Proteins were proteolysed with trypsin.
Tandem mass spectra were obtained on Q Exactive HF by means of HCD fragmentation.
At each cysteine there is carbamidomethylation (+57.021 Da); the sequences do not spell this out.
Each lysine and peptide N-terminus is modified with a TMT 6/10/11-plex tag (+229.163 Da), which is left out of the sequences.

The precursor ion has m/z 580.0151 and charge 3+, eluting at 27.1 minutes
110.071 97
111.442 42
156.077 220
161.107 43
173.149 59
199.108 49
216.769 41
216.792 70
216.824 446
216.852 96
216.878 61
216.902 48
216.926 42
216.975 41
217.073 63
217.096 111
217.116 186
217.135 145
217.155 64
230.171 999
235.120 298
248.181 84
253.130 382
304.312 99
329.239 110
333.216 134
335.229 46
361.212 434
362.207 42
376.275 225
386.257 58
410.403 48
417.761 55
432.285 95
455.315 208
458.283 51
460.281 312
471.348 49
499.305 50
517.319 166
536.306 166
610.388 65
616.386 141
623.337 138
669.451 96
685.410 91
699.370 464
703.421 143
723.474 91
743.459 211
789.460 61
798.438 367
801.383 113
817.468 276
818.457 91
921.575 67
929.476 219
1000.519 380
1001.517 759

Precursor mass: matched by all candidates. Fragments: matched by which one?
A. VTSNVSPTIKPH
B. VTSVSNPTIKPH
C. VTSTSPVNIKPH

VTSVSNPTIKPH, listed as B.

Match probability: 0.99
Identified fragments: 110.071 immonium H | 156.077 y1 | 230.171 tag ion | 235.120 y2-H2O | 253.130 y2 | 329.239 b1 | 499.305 b3-H2O | 517.319 b3 | 610.388 y3 | 616.386 b4 | 669.451 PTIK internal | 685.410 b5-H2O | 703.421 b5 | 723.474 y4 | 743.459 b10++ | 817.468 b6 | 921.575 y6